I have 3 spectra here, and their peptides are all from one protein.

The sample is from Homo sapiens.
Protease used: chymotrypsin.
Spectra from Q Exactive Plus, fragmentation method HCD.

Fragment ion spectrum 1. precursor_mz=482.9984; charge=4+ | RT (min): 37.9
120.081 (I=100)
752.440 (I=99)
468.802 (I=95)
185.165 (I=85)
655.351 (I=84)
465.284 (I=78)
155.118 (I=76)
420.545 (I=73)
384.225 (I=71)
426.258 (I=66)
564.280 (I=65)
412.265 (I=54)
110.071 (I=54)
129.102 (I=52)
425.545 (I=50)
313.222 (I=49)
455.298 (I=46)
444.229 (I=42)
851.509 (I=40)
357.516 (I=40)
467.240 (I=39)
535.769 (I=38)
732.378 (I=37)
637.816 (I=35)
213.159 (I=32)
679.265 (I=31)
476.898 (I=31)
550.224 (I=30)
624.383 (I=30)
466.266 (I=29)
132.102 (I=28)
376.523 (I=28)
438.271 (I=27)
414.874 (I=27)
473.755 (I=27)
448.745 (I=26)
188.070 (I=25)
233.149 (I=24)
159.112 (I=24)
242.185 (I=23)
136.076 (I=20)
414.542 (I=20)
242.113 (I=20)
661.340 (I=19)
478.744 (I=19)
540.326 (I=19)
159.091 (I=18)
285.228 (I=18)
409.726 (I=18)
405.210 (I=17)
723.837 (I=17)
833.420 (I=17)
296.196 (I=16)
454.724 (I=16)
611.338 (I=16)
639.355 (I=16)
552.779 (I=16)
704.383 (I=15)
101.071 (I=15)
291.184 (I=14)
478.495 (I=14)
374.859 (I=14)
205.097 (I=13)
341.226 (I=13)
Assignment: RLAAAGDFGHDEASSRRL (99%)
Assignments: 120.08: immonium F; 655.35: b7+; 564.28: y10++; 412.27: b4+; 110.07: immonium H; 425.55: y11+++; 357.52: y9+++; 467.24: y8++; 535.77: y9++; 637.82: y11++; 132.10: y1+; 376.52: y10+++; 233.15: b5-H2O++; 478.74: p-NH3++++; 540.33: b6+; 409.73: y7++; 723.84: y13++; 478.50: p-H2O++++; 341.23: b3+

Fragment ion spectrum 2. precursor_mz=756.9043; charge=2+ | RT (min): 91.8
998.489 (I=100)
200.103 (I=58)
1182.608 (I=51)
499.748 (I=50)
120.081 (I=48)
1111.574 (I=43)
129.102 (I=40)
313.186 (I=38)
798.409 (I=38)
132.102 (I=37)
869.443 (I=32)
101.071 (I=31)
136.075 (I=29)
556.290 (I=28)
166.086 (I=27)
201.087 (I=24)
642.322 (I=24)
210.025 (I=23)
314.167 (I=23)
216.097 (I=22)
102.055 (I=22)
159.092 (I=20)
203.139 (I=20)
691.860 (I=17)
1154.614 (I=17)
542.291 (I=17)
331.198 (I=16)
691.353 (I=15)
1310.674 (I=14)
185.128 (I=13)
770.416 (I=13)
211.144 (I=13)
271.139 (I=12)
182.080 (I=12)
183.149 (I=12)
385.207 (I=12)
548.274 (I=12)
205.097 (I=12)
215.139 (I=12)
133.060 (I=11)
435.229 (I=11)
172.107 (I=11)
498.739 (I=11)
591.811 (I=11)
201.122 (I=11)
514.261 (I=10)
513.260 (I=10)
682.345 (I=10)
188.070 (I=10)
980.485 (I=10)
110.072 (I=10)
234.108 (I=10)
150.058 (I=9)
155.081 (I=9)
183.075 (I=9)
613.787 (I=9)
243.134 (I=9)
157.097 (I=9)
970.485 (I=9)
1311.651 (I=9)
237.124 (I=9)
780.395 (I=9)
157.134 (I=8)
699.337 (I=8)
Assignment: EERVQGVAELAQAL (99%)
Assignments: 998.49: b9+; 200.10: int AQ; 1182.61: b11+; 499.75: b9++; 1111.57: b10+; 129.10: int GV-CO; 313.19: y3-H2O+; 798.41: b7+; 132.10: y1+; 869.44: b8+; 101.07: immonium Q; 556.29: b10++; 201.09: int AE; 642.32: b5+; 314.17: y3-NH3+; 102.06: a1+; 203.14: y2+; 691.86: b13++ M+1; 1154.61: a11+; 331.20: y3+; 691.35: b13++; 1310.67: b12+; 185.13: y2-H2O+; 770.42: a7+; 271.14: int AQA; 385.21: y4-NH3+; 215.14: int EL-CO; 435.23: b8++; 172.11: int AQ-CO; 591.81: b11++; 514.26: b4+; 682.35: b13-H2O++; 980.49: b9-H2O+; 183.08: int AE-H2O; 243.13: int EL; 157.10: int GV; 780.40: b7-H2O+; 699.34: b6+

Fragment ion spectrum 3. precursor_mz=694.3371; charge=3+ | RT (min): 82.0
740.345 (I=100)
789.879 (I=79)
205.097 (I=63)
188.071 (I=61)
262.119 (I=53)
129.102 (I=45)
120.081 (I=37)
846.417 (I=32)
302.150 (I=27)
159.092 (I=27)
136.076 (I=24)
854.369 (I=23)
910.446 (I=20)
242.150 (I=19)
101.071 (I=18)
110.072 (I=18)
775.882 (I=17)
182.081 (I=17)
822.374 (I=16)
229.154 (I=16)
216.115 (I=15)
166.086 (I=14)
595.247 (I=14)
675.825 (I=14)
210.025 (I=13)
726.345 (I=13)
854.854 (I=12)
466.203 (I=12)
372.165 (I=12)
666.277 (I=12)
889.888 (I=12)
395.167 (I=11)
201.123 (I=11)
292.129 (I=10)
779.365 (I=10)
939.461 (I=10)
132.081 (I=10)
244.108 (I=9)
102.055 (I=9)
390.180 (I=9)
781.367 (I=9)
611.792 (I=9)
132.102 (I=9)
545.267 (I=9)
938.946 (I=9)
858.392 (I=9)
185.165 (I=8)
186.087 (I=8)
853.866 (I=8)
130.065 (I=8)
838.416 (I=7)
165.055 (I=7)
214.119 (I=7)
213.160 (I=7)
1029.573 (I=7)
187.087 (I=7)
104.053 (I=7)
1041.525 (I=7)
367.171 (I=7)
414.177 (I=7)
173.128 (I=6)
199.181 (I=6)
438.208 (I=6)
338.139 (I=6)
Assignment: AGEHAEAIASREQEVLQGW (99%)
Assignments: 740.35: b14++; 789.88: b15++; 205.10: y1+; 262.12: y2+; 846.42: b16++; 159.09: immonium W; 910.45: b17++; 242.15: int LQ; 101.07: a2+; 110.07: immonium H; 595.25: b6+; 675.83: b13++; 466.20: b5+; 372.17: y3-H2O+; 666.28: b7+; 395.17: b4+; 779.37: b8+; 244.11: y2-H2O+; 102.06: immonium E; 390.18: y3+; 781.37: b15-NH3++; 611.79: b12++; 938.95: b18++; 185.17: int VL-CO; 186.09: int QG; 213.16: int VL; 187.09: y1-H2O+; 367.17: a4+; 438.21: a5+

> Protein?
Spectrin beta chain, non-erythrocytic 4 (SPTBN4, Q9H254).